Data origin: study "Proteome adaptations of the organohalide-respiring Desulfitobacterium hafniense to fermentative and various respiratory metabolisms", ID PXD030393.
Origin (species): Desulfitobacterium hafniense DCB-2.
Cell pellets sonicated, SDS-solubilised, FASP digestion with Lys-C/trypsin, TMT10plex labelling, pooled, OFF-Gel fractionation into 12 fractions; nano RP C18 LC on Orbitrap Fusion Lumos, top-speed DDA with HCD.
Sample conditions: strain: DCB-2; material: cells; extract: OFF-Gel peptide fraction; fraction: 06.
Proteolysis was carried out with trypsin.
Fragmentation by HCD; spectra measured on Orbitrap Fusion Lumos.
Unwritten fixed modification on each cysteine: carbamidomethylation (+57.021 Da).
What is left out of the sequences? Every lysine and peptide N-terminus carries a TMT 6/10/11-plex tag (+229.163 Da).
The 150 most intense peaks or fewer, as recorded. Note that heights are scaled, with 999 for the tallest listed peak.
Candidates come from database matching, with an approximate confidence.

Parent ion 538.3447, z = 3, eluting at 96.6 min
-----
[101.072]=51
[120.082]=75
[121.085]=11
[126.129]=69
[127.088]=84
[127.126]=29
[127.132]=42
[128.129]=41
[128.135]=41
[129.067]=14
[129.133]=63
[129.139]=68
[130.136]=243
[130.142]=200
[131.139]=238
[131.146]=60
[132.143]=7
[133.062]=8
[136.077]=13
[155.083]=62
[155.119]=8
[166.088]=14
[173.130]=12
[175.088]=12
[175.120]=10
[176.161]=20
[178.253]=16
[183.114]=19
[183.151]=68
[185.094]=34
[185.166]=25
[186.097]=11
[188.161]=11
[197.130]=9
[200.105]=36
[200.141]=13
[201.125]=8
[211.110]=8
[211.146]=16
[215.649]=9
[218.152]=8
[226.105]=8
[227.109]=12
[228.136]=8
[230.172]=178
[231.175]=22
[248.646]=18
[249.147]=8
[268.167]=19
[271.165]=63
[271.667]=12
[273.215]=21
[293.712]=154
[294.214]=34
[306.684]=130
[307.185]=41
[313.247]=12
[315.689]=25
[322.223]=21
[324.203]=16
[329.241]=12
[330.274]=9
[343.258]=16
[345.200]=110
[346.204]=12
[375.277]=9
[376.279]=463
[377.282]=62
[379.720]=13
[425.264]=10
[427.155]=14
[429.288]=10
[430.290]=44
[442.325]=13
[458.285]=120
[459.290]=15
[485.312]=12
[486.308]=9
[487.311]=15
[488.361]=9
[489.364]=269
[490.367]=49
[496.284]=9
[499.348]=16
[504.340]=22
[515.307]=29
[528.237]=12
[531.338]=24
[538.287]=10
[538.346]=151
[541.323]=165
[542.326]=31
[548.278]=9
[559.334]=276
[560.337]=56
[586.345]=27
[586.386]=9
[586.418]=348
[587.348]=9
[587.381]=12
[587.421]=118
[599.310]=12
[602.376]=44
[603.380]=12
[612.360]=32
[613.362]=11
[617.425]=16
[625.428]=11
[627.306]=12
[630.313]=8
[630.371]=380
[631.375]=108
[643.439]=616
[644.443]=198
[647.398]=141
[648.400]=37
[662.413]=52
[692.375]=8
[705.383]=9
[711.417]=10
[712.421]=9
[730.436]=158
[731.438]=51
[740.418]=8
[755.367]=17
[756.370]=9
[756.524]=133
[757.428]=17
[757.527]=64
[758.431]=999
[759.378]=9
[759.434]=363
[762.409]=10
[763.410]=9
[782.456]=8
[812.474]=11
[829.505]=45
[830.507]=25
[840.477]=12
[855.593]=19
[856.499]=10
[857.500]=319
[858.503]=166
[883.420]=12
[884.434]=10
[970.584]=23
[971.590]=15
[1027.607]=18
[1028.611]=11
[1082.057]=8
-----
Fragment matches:
101.072 → imm Q
126.129 → reporter
127.088 → GP-CO internal
127.126 → reporter
127.132 → reporter
128.129 → reporter
128.135 → reporter
129.133 → reporter
129.139 → reporter
130.136 → reporter
130.142 → reporter
131.139 → reporter
131.146 → reporter
132.143 → reporter isotope
155.083 → GP internal
183.151 → PL-CO internal
200.105 → AQ internal
200.141 → QV-CO internal
211.146 → PL internal
228.136 → QV internal
230.172 → intact tag
231.175 → intact tag isotope
268.167 → IGP internal
293.712 → y3++
294.214 → y3++ isotope
322.223 → y4++
345.200 → b1
346.204 → b1 isotope
376.279 → y1
377.282 → y1 isotope
430.290 → a2
458.285 → b2
459.290 → b2 isotope
489.364 → y2
490.367 → y2 isotope
531.338 → a3
538.346 → prec+++
541.323 → b3-H2O
542.326 → b3-H2O isotope
559.334 → b3
560.337 → b3 isotope
586.418 → y3
587.421 → y3 isotope
602.376 → a4
603.380 → a4 isotope
612.360 → b4-H2O
613.362 → b4-H2O isotope
625.428 → y4-H2O
630.371 → b4
631.375 → b4 isotope
643.439 → y4
644.443 → y4 isotope
730.436 → a5
731.438 → a5 isotope
740.418 → b5-H2O
756.524 → y5
757.527 → y5 isotope
758.431 → b5
759.434 → b5 isotope
829.505 → a6
830.507 → a6 isotope
840.477 → b6-NH3
855.593 → y6
857.500 → b6
858.503 → b6 isotope
970.584 → b7
971.590 → b7 isotope
1027.607 → b8
1028.611 → b8 isotope
Rank 1: DITAQVIGPLK
Reliability: 99%
Mods: only the fixed ones; Theoretical neutral mass: 1611.9965 Da; Precursor error: +9.7 ppm; Backbone bonds with an ion: 10 of 10; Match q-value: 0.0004; Source protein: Uncharacterized protein (Dhaf_4671, B8FXR7); Order not shown by the fragments: none